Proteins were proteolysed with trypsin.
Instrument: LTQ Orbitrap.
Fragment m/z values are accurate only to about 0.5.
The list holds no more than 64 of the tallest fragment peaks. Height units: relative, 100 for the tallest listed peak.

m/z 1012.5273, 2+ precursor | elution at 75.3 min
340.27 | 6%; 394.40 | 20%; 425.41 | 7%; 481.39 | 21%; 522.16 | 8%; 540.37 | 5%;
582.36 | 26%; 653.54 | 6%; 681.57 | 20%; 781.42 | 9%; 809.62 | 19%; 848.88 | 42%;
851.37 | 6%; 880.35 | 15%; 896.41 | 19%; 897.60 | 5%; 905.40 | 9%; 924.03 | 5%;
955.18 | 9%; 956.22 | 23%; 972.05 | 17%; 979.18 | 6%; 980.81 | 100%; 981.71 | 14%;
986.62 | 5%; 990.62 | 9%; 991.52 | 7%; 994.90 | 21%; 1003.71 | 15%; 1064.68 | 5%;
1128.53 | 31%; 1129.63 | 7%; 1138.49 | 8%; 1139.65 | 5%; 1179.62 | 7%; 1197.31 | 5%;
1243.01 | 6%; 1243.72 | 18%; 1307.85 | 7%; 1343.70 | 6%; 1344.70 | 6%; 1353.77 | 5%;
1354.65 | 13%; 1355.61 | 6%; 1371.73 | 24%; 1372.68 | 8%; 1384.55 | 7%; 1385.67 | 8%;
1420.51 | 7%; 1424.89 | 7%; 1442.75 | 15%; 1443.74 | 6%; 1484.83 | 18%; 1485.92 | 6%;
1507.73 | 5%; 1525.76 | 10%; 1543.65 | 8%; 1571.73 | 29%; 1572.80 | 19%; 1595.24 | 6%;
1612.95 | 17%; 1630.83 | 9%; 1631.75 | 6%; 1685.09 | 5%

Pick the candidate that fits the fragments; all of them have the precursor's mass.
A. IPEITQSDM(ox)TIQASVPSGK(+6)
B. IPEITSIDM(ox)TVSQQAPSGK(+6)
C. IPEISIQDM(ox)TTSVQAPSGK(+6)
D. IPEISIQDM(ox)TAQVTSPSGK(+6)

The answer is IPEISIQDM(ox)TAQVTSPSGK(+6), option D.

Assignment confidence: 0.90
Annotated peaks: {"b3": 340.27, "y4": 394.40, "a4": 425.41, "y5": 481.39, "b5": 540.37, "y6": 582.36, "b6": 653.54, "y7": 681.57, "b7": 781.42, "y8": 809.62, "y9": 880.35, "b8": 896.41, "b8 isotope": 897.60, "y18++": 956.22, "precursor-H2O++": 1003.71, "y11": 1128.53, "y11 isotope": 1129.63, "y12": 1243.72, "b12": 1343.70, "b12 isotope": 1344.70, "y13-H2O": 1353.77, "y13-NH3": 1354.65, "y13-NH3 isotope": 1355.61, "y13": 1371.73, "y13 isotope": 1372.68, "b13-H2O": 1424.89, "b13": 1442.75, "b13 isotope": 1443.74, "y14": 1484.83, "y14 isotope": 1485.92, "b14-H2O": 1525.76, "b14": 1543.65, "y15": 1571.73, "y15 isotope": 1572.80, "b15-H2O": 1612.95, "b15": 1630.83, "b15 isotope": 1631.75, "y16": 1685.09}